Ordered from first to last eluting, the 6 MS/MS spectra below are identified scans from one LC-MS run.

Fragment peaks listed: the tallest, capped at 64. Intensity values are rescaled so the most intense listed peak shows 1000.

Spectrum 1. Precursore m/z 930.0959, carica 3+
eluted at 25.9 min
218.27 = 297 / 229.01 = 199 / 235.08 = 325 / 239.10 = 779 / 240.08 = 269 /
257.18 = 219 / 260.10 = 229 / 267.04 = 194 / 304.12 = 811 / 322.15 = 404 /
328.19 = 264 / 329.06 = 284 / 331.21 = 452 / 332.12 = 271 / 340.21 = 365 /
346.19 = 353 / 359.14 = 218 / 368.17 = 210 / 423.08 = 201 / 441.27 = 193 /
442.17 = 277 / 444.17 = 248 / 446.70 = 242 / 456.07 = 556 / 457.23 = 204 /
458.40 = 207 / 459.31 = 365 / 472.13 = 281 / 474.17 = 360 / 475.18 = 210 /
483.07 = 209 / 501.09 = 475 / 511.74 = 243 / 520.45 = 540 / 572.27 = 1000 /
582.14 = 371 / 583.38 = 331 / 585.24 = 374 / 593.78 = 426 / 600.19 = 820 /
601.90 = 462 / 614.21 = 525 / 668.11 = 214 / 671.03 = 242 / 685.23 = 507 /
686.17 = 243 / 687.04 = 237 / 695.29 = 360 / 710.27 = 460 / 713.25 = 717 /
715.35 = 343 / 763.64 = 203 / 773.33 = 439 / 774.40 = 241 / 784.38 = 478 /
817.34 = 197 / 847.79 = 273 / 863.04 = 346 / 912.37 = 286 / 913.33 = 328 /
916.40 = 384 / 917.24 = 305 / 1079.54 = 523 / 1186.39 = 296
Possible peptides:
- SPHTEIYEHEM[+15.9949]PGGQYSNLQQQAK (very likely, 90%)
Explained intensity: 22%
From protein: Pyruvate carboxylase (pyc, Q9KWU4)
Protein positions: 824-847
Marked peaks: y2 at 218.27, b3-H2O at 304.12, b3 at 322.15, y3-H2O at 328.19, y3-NH3 at 329.06, y3 at 346.19, b4 at 423.08, y4 at 474.17, y13 2+ at 710.27, y6 at 715.35, y15 2+ at 847.79, y8 at 916.40, y9 at 1079.54

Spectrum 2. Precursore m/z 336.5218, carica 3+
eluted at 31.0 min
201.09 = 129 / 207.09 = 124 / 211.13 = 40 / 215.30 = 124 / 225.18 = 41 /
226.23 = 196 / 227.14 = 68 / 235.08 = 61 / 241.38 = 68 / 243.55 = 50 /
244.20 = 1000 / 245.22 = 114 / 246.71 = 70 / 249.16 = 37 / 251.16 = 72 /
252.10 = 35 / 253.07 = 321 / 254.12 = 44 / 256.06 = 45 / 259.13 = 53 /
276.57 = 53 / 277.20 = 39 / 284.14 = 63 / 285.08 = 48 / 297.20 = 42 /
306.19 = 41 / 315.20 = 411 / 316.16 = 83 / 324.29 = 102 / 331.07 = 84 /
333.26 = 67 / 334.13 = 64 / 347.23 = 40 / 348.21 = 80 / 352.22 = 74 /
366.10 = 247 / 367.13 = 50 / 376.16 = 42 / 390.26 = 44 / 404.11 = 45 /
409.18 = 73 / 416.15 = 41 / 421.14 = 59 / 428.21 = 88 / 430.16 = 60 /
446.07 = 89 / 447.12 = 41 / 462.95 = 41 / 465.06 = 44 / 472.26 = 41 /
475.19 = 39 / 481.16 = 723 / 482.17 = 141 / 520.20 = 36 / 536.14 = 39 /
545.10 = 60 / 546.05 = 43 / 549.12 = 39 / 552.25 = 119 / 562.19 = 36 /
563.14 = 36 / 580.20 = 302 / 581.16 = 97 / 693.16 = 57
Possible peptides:
- DLHDVLAPK (near certain, 99%)
Explained intensity: 48%
From protein: Polyketide synthase PksN (pksN, O31782)
Protein positions: 2282-2290
Marked peaks: a2 at 201.09, y2 at 244.20, y3 at 315.20, b3-H2O at 348.21, b3 at 366.10, b3 iso1 at 367.13, y4 at 428.21, b4 at 481.16, b4 iso1 at 482.17, b5 at 580.20, b5 iso1 at 581.16

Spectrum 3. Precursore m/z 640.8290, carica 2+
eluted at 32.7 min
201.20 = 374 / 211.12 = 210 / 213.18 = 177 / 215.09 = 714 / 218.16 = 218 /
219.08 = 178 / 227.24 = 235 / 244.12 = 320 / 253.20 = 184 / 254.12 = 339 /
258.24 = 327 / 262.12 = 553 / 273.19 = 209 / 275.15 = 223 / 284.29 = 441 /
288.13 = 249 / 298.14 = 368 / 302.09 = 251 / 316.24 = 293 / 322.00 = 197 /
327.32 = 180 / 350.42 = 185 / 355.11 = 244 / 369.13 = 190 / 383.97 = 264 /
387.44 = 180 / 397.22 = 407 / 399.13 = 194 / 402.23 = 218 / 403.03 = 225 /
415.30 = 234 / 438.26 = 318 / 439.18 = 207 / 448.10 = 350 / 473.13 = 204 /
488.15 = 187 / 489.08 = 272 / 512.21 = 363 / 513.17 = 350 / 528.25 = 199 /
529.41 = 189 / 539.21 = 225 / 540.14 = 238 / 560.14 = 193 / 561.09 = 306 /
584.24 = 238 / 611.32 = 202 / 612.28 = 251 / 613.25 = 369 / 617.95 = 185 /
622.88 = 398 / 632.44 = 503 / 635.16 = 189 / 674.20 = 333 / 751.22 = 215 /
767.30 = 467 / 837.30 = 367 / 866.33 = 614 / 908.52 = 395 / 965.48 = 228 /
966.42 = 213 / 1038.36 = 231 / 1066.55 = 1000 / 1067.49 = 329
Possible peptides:
- AATEAYLIGESR (very likely, 90%)
Explained intensity: 15%
From protein: Biotin carboxylase 2 (accC2, O34544)
Protein positions: 44-55
Marked peaks: b3 at 244.12, y2 at 262.12, b4-H2O at 355.11, y4 at 448.10, y5 at 561.09, y6 at 674.20, y7 at 837.30, y8 at 908.52

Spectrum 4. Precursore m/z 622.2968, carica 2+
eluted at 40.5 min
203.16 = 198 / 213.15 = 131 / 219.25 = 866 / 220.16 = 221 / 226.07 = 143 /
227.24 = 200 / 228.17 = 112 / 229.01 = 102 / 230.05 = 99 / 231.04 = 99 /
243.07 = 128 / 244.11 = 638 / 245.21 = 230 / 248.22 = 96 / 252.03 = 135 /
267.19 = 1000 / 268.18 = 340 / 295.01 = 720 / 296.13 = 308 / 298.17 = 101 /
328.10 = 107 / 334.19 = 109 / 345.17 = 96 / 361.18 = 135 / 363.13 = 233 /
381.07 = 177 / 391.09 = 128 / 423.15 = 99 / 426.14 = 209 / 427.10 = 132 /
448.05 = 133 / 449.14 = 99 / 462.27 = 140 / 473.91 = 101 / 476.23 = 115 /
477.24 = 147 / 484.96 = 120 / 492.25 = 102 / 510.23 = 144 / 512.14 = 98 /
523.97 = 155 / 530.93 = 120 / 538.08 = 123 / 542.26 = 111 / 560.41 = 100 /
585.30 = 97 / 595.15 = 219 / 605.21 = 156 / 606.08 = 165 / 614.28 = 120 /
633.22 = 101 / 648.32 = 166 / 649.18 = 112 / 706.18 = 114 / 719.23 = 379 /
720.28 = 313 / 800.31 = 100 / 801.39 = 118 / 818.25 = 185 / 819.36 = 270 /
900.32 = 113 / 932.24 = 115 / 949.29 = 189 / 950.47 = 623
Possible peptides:
- YMMVAGEAFPK (near certain, 99%)
Explained intensity: 31%
From protein: Polyketide synthase PksN (pksN, O31782)
Protein positions: 736-746
Marked peaks: y2-H2O at 226.07, y2 at 244.11, a2 at 267.19, b2 at 295.01, y3 at 391.09, b3 at 426.14, y4 at 462.27, y6 at 648.32, y7 at 719.23, y8 at 818.25, y9 at 949.29

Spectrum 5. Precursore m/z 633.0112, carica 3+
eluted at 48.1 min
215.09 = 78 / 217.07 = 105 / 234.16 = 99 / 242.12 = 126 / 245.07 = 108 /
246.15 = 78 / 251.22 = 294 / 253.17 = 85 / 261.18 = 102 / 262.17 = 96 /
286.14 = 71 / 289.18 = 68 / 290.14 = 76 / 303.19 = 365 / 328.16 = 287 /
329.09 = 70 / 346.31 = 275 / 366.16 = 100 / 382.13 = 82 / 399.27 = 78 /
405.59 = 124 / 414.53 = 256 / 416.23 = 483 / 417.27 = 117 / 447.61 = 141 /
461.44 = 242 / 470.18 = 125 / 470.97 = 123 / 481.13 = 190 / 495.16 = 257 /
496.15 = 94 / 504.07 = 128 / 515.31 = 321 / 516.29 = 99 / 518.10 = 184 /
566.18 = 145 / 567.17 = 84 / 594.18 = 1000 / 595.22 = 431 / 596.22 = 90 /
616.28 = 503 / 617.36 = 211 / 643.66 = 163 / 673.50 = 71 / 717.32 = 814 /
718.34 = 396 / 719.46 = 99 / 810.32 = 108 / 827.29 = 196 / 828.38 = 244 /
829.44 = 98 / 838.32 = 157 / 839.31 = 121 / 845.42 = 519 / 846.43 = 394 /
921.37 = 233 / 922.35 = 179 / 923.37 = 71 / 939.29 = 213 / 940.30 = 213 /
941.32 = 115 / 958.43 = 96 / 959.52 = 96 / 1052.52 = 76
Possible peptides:
- IHDEVPFTLQTTVLGAR (near certain, 99%)
Explained intensity: 60%
Marked peaks: b2 at 251.22, y3-NH3 at 286.14, y3 at 303.19, b6 2+ at 346.31, b3 at 366.16, y4-NH3 at 399.27, y4 at 416.23, y4 iso1 at 417.27, b8 2+ at 470.18, b4 at 495.16, b4 iso1 at 496.15, y5 at 515.31, y5 iso1 at 516.29, b5 at 594.18, b5 iso1 at 595.22, y6 at 616.28, y6 iso1 at 617.36, y7 at 717.32, y7 iso1 at 718.34, a7 at 810.32, y8-NH3 at 828.38, y8-NH3 iso1 at 829.44, b7 at 838.32, y8 at 845.42, b8-H2O at 921.37, y9 at 958.43, b9 at 1052.52

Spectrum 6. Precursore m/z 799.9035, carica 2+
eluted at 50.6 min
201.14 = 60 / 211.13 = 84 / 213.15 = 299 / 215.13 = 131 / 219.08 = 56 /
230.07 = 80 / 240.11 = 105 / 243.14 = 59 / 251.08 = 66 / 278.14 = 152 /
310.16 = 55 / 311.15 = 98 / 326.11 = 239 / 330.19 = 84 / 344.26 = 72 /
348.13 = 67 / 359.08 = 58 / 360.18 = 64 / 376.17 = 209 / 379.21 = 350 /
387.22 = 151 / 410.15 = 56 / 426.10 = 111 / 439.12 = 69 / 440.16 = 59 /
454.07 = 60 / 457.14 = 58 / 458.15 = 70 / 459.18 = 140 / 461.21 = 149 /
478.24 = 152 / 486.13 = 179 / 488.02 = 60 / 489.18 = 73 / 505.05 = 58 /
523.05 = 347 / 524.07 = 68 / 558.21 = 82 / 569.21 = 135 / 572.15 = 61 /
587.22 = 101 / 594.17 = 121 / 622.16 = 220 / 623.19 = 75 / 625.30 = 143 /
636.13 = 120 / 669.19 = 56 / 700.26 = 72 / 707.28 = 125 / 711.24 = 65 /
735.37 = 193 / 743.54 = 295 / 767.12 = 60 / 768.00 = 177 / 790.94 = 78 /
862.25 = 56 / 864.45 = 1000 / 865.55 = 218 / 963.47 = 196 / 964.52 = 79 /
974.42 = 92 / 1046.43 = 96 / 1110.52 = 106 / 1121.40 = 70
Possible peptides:
- LPDYM[+15.9949]VPAAFVTMK (near certain, 99%)
Explained intensity: 47%
From protein: Dimodular nonribosomal peptide synthase (dhbF, P45745)
Protein positions: 1995-2008
Marked peaks: b2 at 211.13, y2 at 278.14, b3 at 326.11, y3 at 379.21, a4 or y4-NH3 at 461.21, y4 at 478.24, b4 at 489.18, y5 at 625.30, b5 at 636.13, a6 at 707.28, b6 at 735.37, y13 2+ at 743.54, precursor-H2O 2+ at 790.94, y8 at 864.45, y8 iso1 at 865.55, y9 at 963.47, y9 iso1 at 964.52, b9 at 974.42, y10 at 1110.52, b10 at 1121.40

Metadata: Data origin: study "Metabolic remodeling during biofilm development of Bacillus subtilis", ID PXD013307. The sample was prepared from Bacillus subtilis subsp. subtilis NCIB 3610 = ATCC 6051 = DSM 10. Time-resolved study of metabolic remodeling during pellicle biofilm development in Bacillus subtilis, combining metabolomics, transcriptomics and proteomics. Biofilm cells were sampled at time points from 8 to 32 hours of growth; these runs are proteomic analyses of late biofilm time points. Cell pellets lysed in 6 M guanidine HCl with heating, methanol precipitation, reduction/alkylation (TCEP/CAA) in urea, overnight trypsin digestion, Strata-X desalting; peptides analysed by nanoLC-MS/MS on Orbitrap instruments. Recorded for this sample: strain: NCIB 3610; material: pellicle biofilm cells; time: 32 h. Protease for the digest: trypsin. Note that fragmentation was by HCD. The fragment scans are low resolution (about ±0.5 m/z).